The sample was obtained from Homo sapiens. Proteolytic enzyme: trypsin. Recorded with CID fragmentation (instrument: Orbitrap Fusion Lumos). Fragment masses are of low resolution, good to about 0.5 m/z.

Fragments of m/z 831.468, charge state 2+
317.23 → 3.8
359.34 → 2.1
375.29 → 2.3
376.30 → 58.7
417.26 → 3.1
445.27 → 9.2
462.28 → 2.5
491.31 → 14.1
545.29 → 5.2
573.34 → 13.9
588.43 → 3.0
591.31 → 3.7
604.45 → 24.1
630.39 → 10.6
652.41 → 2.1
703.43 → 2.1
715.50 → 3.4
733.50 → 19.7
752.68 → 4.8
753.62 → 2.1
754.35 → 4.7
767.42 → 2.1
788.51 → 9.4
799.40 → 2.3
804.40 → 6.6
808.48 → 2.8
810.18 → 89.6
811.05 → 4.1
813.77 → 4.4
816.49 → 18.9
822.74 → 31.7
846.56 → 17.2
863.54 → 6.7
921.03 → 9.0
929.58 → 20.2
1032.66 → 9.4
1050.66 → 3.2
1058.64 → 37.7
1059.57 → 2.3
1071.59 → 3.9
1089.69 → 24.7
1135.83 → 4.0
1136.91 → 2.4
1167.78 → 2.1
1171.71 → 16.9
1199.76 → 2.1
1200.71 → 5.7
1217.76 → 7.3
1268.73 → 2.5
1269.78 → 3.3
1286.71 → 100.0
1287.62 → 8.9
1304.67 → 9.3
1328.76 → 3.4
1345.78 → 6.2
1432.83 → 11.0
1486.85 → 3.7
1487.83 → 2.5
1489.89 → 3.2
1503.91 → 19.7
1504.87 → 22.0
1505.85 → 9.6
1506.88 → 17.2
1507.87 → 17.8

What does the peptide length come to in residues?
Number of residues: 10.

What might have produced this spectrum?
  (tmt)-SQQGWLEIDK(tmt) - 0.99

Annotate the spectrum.
- 376.30: y1 +K(tmt)
- 491.31: y2 +D
- 604.45: y3 +I
- 733.50: y4 +E
- 846.56: y5 +L
- 1032.66: y6 +W
- 1089.69: y7 +G
- 1217.76: y8 +Q
- 1345.78: y9 +Q
- 317.23: b1 +(tmt)-S
- 445.27: b2 +Q
- 573.34: b3 +Q
- 630.39: b4 +G
- 816.49: b5 +W
- 929.58: b6 +L
- 1058.64: b7 +E
- 1171.71: b8 +I
- 1286.71: b9 +D
- 359.34: y1-17
- 715.50: y4-18
- 1071.59: y7-18
- 1199.76: y8-18
- 1200.71: y8-17
- 1328.76: y9-17
- 799.40: b5-17
- 1268.73: b9-18
- 1269.78: b9-17
- 417.26: a2
- 788.51: a5
- 822.74: parent-18^2+
- 1059.57: b7 iso1
- 1287.62: b9 iso1